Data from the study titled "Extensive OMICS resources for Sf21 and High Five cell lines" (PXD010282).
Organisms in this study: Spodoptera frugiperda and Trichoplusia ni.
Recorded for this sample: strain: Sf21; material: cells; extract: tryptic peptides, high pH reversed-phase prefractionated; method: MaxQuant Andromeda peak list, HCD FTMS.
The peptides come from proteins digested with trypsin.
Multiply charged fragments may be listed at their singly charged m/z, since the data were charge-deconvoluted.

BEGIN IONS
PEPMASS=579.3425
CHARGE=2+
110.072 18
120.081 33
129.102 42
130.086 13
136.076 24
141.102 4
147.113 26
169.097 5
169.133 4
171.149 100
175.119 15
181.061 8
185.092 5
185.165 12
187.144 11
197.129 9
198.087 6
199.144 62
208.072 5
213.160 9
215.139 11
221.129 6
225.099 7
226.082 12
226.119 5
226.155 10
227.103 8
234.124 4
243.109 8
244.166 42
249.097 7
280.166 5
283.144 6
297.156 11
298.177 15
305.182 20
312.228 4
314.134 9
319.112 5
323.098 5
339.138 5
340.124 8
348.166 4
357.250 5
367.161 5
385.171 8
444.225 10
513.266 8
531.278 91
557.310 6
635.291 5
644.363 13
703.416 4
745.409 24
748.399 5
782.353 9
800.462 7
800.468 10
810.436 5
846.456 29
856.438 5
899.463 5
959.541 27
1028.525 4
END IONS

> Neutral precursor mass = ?
Computed: 1156.670 Da. Method: (m/z − 1.00728) × 2.

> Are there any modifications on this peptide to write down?
None.

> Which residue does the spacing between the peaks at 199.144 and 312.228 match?
The two peaks differ by 113.084; this matches leucine or isoleucine (L/I), residue mass 113.084.

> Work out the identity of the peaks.
147.113: y1 +K
305.182: y3 +SA
531.278: y5 +PE
644.363: y6 +L
745.409: y7 +T
846.456: y8 +T
959.541: y9 +L
199.144: b2 +VV
312.228: b3 +L
129.102: y1-H2O
130.086: y1-NH3
513.266: y5-H2O
171.149: a2
185.165: int(VL-CO)
187.144: int(LT-CO)
197.129: int(LT-H2O)
213.160: int(VL)
215.139: int(LT)
227.103: int(PE)
314.134: int(PES)
385.171: int(PESA)

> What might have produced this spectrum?
VVLTTLPESAK (confident, 99%)